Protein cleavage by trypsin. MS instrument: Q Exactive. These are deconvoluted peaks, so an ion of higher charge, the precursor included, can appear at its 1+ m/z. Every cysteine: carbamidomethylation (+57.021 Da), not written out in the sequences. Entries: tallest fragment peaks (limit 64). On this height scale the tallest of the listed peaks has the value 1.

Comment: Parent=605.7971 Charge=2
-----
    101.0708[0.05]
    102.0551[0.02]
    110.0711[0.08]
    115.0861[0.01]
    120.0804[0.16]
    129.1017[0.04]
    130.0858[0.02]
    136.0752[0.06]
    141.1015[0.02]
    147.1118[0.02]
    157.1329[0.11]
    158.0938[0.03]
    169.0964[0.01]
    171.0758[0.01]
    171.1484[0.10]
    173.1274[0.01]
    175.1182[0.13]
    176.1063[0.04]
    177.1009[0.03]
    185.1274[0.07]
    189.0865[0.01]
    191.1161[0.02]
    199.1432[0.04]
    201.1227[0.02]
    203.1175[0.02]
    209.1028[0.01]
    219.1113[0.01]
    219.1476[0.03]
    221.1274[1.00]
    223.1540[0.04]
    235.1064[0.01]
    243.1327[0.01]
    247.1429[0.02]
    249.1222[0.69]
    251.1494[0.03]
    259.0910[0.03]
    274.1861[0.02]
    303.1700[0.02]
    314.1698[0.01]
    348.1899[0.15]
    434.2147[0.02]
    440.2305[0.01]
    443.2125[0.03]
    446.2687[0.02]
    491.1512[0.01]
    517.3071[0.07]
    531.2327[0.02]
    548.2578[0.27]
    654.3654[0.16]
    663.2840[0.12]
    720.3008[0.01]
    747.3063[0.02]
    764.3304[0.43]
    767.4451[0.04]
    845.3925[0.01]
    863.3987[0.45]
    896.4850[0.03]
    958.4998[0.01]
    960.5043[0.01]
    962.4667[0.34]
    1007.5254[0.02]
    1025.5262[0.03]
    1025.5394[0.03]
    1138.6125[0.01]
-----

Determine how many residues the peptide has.
Peptide length = 10 residues.

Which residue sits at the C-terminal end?
That is arginine (R).

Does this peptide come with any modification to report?
No, there is none to report.

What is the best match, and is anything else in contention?
TFVVTDNCVR
Estimated confidence: very strong, 99%
Could also be: none close

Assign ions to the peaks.
120.08 [imm. F], 158.09 [y1-NH3], 171.15 [VV-CO internal], 173.13 [VT-CO internal], 175.12 [y1], 199.14 [VV internal], 201.12 [VT internal], 219.15 [FV-CO internal], 221.13 [a2], 247.14 [FV internal], 249.12 [b2], 274.19 [y2], 348.19 [b3], 434.21 [y3], 491.15 [TDNC internal], 531.23 [y4-NH3], 548.26 [y4], 663.28 [y5], 747.31 [y6-NH3], 764.33 [y6], 845.39 [y7-H2O], 863.40 [y7], 962.47 [y8]

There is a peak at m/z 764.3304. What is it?
Ion: y6. m/z: 764.3304. Corresponds to the last 6 residues (TDNCVR), charge 1+.

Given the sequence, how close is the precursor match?
Since the calculated m/z is 605.7979, the error works out to -1.3 ppm.

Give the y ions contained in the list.
y1, y2, y3, y4, y5, y6, y7 and y8.